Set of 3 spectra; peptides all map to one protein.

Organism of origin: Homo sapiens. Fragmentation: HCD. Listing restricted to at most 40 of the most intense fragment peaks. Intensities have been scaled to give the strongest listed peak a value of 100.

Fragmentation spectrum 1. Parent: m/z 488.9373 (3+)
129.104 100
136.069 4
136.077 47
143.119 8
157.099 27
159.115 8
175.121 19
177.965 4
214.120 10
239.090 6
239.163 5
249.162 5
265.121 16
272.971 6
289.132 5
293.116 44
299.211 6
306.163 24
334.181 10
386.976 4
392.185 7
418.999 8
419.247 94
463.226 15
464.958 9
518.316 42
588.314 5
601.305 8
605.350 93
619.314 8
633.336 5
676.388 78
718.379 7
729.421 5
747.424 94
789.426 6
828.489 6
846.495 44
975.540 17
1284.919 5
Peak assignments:
- 175.121: y1
- 306.163: y2
- 419.247: y3
- 518.316: y4
- 605.350: y5
- 676.388: y6
- 747.424: y7
- 846.495: y8
- 975.540: y9
- 157.099: b2
- 214.120: b3
- 619.314: b6
- 718.379: b7
- 789.426: b8
- 289.132: y2-NH3
- 729.421: y7-H2O
- 828.489: y8-H2O
- 601.305: b6-H2O
- 129.104: a2
- 265.121: internal-YE-CO
- 293.116: internal-YE
- 334.181: internal-GLY
- 392.185: internal-YEV
- 463.226: internal-GLYE
- 136.077: imm. Y
Leading candidate: GVGLYEVAASVIMR
Reliability: 99%
Alternative assignments: none

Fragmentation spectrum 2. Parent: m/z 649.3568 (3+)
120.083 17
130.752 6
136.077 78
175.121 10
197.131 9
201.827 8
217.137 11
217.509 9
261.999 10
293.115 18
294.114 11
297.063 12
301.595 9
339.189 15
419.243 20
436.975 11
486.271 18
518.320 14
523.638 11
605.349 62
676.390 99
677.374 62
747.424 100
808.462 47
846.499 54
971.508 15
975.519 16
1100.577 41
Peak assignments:
- 175.121: y1
- 419.243: y3
- 518.320: y4
- 605.349: y5
- 676.390: y6
- 747.424: y7
- 846.499: y8
- 975.519: y9
- 197.131: b2
- 808.462: b9
- 971.508: b10
- 1100.577: b11
- 677.374: b8-H2O
- 293.115: internal-YE
- 136.077: imm. Y
Leading candidate: PVVADGVGLYEVAASVIMR
Reliability: 99%
Alternative assignments: none

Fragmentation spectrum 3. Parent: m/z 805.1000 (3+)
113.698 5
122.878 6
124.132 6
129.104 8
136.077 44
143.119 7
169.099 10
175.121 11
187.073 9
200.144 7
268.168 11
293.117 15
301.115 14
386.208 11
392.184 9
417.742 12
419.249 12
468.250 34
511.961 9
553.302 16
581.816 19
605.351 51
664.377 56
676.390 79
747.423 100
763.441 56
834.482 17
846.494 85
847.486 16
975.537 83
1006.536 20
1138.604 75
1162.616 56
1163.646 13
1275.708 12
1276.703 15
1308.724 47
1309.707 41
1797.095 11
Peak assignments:
- 175.121: y1
- 419.249: y3
- 605.351: y5
- 676.390: y6
- 747.423: y7
- 846.494: y8
- 975.537: y9
- 1138.604: y10
- 1308.724: y12
- 169.099: b2
- 268.168: b3
- 468.250: b5
- 664.377: b7
- 763.441: b8
- 834.482: b9
- 1006.536: b11
- 1162.616: b13
- 1275.708: b14
- 187.073: internal-AD
- 293.117: internal-YE
- 392.184: internal-YEV
- 136.077: imm. Y
- 1276.703: b14 isotope
Leading candidate: PAVEAPVVADGVGLYEVAASVIMR
Reliability: 99%
Alternative assignments: none

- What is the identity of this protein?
  Butyrophilin subfamily 3 member A2 (BTN3A2, P78410).

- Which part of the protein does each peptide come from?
  PAVEAPVVADGVGLYEVAASVIMR (188-211), PVVADGVGLYEVAASVIMR (193-211), GVGLYEVAASVIMR (198-211).

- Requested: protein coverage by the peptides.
  7% of the protein: 24 of 334 residues.